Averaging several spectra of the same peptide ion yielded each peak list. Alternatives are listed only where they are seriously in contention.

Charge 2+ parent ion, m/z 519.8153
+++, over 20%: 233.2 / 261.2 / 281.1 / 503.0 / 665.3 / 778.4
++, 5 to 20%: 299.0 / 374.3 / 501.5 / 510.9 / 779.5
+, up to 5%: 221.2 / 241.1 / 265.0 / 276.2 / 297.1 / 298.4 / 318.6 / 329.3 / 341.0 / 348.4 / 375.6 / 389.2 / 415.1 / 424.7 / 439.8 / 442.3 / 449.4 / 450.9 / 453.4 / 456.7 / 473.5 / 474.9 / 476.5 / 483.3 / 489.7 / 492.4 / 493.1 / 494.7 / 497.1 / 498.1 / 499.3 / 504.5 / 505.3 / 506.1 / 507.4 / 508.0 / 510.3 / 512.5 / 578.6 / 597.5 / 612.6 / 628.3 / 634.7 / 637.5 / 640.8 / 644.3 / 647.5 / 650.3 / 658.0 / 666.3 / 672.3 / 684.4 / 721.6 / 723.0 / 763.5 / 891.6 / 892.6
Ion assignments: 389.2 -> y3 | 665.3 -> y5 | 778.4 -> y6 | 891.6 -> y7 | 261.2 -> b2 | 374.3 -> b3 | 650.3 -> b5 | 763.5 -> b6 | 892.6 -> b7 | 233.2 -> a2 | 510.9 -> parent-H2O(2+) | 666.3 -> y5 isotope | 779.5 -> y6 isotope
Peptide: FLLYLLEK [secure]
Mods: none | Chemical formula: C53H83N9O12 | Monoisotopic mass: 1037.6161 Da | Intensity explained: 55% | Backbone bonds with an ion: 6 of 7 | Taxon: Schizosaccharomyces pombe

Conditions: This sample is of Schizosaccharomyces pombe origin. Fragmentation was done with CID. Expect fragment mass errors of up to 0.5 m/z.